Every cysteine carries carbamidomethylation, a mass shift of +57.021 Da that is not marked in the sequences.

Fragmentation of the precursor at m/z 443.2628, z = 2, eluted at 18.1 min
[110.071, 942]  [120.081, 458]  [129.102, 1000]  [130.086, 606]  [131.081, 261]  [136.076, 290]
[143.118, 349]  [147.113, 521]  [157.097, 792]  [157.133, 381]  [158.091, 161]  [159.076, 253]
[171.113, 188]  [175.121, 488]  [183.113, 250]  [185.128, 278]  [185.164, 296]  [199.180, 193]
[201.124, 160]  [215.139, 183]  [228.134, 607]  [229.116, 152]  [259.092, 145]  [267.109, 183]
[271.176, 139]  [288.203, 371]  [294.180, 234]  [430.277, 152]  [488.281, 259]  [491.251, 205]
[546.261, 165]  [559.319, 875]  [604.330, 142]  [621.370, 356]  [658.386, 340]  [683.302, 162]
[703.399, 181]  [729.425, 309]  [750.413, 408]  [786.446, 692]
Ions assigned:
175.121  y1 +R
288.203  y2 +I
488.281  y4 +AE
559.319  y5 +A
658.386  y6 +V
729.425  y7 +A
786.446  y8 +G
157.097  b2 +VG
228.134  b3 +A
158.091  y1-NH3
271.176  y2-NH3
129.102  a2
143.118  int AV-CO
171.113  int AV
Assignment: VGAVAAEIR
Estimated probability: 99%
Modifications: none
Elemental formula: C38H68N12O12
Intensity explained: 47%
Bond coverage: 7 of 8
Precursor neutral mass: 884.511 Da
Order not fixed by the main ion series: A6-E7

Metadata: Conditions of this sample: organism: human gut metagenome; material: feces (ex vivo cultured gut microbiota). Digested with trypsin. Data were collected with HCD fragmentation on Orbitrap Exploris 480.